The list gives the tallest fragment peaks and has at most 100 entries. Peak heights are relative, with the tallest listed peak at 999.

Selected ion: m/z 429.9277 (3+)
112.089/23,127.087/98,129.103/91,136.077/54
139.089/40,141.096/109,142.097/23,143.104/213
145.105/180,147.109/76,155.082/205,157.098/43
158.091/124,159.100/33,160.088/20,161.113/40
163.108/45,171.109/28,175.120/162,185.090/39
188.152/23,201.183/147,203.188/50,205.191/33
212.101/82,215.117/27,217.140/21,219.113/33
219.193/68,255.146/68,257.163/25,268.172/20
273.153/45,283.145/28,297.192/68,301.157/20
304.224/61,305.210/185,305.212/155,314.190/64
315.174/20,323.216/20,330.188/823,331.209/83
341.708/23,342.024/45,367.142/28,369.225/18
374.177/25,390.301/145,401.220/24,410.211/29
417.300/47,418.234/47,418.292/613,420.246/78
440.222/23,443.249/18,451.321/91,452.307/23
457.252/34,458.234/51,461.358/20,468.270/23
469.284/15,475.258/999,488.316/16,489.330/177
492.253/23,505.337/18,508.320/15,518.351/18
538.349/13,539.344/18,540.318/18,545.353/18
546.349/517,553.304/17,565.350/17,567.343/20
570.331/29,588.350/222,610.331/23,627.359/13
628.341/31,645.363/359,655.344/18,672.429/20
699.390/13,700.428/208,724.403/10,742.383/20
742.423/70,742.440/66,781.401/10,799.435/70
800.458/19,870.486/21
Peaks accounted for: 175.12 -> y1 +R, 331.21 -> y3 +GV, 418.23 -> y4 +S, 475.26 -> y5 +G, 588.35 -> y6 +L, 645.36 -> y7 +G, 742.42 -> y8 +P, 799.44 -> y9 +G, 870.49 -> y10 +A, 418.29 -> b1 +(+304.21)-I, 489.33 -> b2 +A, 546.35 -> b3 +G, 700.43 -> b5 +PG, 158.09 -> y1-NH3, 257.16 -> y2-NH3, 401.22 -> y4-NH3, 457.25 -> y5-H2O, 458.23 -> y5-NH3, 570.33 -> y6-H2O, 627.36 -> y7-H2O, 628.34 -> y7-NH3, 724.40 -> y8-H2O, 390.30 -> a1, 518.35 -> a3, 672.43 -> a5, 127.09 -> int GP-CO, 155.08 -> int GP, 212.10 -> int GPG, 305.21 -> intact tag
Suggested sequence: (+304.21)-IAGPGLGSGVR, very high, 99%
Monoisotopic mass: 1286.7613 Da
Matched intensity: 56%
Cleavages seen: 9 of 10
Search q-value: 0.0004
From protein: Filamin-B (FLNB, O75369)
Location: 1426-1436
Protein's organism: Homo sapiens
Precursor neutral mass: 1286.761 Da
Residues whose order the peaks leave open: G9-V10

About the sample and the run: In terms of species, the sample is from Homo sapiens. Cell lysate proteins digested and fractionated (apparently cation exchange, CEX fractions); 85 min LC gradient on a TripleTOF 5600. Recorded for this sample: strain: Calu-3; material: cells. The sample was digested using trypsin. MS/MS acquired on TripleTOF 5600.